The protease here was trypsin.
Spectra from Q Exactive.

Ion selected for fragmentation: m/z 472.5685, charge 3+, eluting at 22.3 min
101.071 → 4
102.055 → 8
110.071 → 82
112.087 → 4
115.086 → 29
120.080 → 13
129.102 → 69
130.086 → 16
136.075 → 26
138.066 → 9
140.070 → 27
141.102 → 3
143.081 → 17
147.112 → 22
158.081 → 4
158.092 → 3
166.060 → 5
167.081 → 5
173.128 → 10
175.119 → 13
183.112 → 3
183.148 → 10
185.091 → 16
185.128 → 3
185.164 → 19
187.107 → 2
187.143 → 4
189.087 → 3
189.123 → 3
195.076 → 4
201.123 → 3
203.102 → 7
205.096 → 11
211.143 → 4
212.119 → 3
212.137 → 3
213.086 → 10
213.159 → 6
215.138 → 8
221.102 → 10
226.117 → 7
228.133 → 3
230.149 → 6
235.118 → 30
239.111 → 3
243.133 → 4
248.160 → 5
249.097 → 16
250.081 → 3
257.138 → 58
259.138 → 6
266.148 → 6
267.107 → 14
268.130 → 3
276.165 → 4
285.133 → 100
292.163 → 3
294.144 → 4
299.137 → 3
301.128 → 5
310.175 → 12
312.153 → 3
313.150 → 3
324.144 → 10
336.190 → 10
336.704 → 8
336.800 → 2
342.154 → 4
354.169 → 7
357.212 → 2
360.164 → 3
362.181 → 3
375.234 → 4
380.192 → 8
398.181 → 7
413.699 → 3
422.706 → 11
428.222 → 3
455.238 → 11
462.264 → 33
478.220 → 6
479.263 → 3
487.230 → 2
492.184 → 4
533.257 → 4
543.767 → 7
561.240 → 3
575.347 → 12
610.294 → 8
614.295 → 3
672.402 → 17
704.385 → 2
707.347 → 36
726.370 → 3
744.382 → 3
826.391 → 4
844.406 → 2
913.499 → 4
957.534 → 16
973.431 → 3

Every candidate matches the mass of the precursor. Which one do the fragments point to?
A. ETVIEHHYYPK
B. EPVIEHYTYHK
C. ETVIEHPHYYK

C. The matched b and y ions number 6 for A, 1 for B and 8 for C.

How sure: very high
Assignments:
- 110.071: imm H
- 129.102: y1-H2O
- 707.347: y5
- 136.075: imm Y
- 147.112: y1
- 130.086: y1-NH3
- 310.175: y2
- 422.706: y6 2+
- 213.086: b2-H2O
- 102.055: a1
- 610.294: y4
- 380.192: int(IEH)
- 543.767: y8 2+
- 398.181: int(PHY)
- 203.102: a2
- 478.220: y7-H2O 2+
- 561.240: int(PHYY)
- 292.163: y2-H2O
- 362.181: int(IEH-H2O)
- 312.153: b3-H2O
- 844.406: y6
- 487.230: y7 2+
Likely interfering peptide: AASTKPSTPLSVTR/3 at m/z 472.60, with b2 143.081, y1 175.119, y2 276.165, y3 375.234, y4 462.264, y5 575.347, y6 672.402, b8 744.382, y9 957.534